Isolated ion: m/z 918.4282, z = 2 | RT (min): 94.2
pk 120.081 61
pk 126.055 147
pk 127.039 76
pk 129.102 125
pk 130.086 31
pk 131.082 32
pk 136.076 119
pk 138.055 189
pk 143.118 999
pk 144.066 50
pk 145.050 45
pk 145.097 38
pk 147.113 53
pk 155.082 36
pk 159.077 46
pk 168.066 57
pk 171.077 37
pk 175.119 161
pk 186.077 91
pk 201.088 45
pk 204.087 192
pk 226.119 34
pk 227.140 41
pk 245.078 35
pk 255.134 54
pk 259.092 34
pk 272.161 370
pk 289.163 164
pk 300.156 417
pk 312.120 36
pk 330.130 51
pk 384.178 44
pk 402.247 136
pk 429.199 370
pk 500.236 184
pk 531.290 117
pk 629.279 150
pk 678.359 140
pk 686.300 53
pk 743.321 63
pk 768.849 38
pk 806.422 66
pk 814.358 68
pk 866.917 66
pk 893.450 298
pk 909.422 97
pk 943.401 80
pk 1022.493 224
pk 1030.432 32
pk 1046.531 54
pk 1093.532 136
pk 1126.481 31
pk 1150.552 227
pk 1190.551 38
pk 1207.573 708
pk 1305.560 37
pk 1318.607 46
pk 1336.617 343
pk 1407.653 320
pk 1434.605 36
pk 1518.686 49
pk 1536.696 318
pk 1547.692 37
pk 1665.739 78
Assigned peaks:
m/z 120.081: immonium F
m/z 143.118: a1
m/z 175.119: y1
m/z 201.088: internal EA
m/z 259.092: internal EE
m/z 272.161: a2
m/z 289.163: y2
m/z 300.156: b2
m/z 312.120: internal EEA-18
m/z 330.130: internal EEA
m/z 402.247: y3
m/z 429.199: b3
m/z 500.236: b4
m/z 531.290: y4
m/z 629.279: b5
m/z 678.359: y5
m/z 686.300: b6
m/z 743.321: b7
m/z 768.849: y14(2+)
m/z 806.422: y6
m/z 814.358: b8
m/z 893.450: y7
m/z 909.422: parent-18(2+)
m/z 943.401: b9
m/z 1022.493: y8
m/z 1030.432: b10
m/z 1093.532: y9
m/z 1150.552: y10
m/z 1190.551: y11-17
m/z 1207.573: y11
m/z 1305.560: b12
m/z 1318.607: y12-18
m/z 1336.617: y12
m/z 1407.653: y13
m/z 1434.605: b13
m/z 1518.686: y14-18
m/z 1536.696: y14
m/z 1547.692: b14
m/z 1665.739: y15
Suggested sequence: (cam)-LEEAEGGAESQFEINR
Posterior probability: 0.80
Other contenders: another sequence or form (prob. 0.20)
Measured neutral mass: 1834.842 Da

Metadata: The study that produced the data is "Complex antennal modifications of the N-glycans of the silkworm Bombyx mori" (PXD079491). The sample comes from Bombyx mori. Sample details: extract: HILIC glycopeptide enrichment, trypsin in-solution digest. Protease: trypsin. For these measurements the instrument was Q Exactive HF and fragmentation was done by HCD.